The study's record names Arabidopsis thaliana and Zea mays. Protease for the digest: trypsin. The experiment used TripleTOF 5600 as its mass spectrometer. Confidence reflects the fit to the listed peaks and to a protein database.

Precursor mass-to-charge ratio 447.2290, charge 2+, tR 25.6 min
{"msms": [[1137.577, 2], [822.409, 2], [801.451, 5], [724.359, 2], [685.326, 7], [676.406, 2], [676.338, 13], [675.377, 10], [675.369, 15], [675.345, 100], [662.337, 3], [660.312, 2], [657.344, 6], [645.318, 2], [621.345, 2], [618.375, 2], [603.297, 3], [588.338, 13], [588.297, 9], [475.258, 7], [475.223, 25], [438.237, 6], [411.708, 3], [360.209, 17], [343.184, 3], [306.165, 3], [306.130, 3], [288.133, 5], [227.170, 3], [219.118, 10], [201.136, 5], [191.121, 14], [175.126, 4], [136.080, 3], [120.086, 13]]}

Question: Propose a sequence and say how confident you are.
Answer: AFSLDNAR (confidence 99%)

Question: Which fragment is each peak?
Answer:
y6	675.35
y4	475.22
y3	360.21
a2	191.12
y6 isotope	676.34
b2	219.12
y5	588.30
y6-H2O	657.34
prec-H2O++	438.24
b3-H2O	288.13
y3-NH3	343.18
y7++	411.71
y7	822.41

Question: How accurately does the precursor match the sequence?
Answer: Against the calculated m/z of 447.2274, the error is +3.5 ppm.